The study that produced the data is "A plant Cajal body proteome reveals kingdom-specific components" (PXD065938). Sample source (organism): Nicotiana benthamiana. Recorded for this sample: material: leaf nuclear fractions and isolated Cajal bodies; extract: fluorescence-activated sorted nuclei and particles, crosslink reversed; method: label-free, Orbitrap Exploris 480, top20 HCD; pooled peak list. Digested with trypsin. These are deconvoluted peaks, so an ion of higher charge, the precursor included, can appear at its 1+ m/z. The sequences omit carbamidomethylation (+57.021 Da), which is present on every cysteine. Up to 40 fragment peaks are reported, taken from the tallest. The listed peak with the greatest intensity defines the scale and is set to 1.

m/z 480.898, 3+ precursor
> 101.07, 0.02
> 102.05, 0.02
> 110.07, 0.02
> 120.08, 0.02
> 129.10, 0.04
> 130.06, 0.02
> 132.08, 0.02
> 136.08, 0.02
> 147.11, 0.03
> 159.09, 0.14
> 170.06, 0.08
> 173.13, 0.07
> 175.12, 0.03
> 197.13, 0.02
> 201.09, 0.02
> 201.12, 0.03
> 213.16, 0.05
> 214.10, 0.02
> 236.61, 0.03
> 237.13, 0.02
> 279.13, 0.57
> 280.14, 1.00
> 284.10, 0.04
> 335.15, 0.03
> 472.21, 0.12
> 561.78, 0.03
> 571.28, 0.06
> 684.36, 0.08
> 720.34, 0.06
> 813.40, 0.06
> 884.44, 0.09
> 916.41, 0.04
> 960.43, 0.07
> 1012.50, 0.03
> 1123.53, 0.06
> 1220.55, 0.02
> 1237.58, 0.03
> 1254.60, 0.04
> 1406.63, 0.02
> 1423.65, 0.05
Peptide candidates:
1) WNQQAELVHCR: 99%
Molecular formula: C61H93N21O18S
Calculated mass: 1439.6728 Da
Share of listed intensity explained: 29%
Cleavages seen: 9 of 10
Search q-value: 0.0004
Fragment matches: immonium Q (101.07) | immonium E (102.05) | immonium H (110.07) | immonium W (159.09) | y(1) (175.12) | y(3)(2+) (236.61) | b(2)-NH3 (284.10) | y(2) (335.15) | y(3) (472.21) | y(9)-H2O(2+) (561.78) | y(4) (571.28) | y(5) (684.36) | y(6) (813.40) | y(7) (884.44) | y(8) (1012.50) | y(9)-NH3 (1123.53) | y(10)-NH3 (1237.58) | y(10) (1254.60)